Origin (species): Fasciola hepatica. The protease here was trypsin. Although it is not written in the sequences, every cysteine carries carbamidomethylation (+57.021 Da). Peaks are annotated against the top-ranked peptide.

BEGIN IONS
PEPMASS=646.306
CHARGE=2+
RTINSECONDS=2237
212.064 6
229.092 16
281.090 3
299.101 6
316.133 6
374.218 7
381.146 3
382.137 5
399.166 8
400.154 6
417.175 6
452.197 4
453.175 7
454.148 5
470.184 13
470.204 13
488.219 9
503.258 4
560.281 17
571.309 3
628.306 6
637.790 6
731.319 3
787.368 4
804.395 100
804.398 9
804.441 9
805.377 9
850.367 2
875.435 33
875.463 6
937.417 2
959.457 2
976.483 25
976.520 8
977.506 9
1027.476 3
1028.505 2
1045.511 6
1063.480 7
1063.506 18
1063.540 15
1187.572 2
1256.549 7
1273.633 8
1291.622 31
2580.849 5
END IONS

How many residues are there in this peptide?
The peptide is 12 residues long.

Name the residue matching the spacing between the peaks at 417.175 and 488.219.
It works out to 71.044, which fits alanine (A) (residue mass 71.037).

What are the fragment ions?
212.06	b2-NH3
229.09	b2
299.10	b3-NH3
374.22	y3
399.17	b4-H2O
400.15	b4-NH3
417.18	b4
470.20	b5-H2O
488.22	b5
503.26	y4
560.28	y5
637.79	precursor-NH3++
787.37	y7-NH3
804.40	y7
875.44	y8
959.46	y9-NH3
976.48	y9
1045.51	y10-H2O
1063.51	y10

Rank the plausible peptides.
1) NNSTAPFGEQAR 99%

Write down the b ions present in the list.
b2, b4 and b5.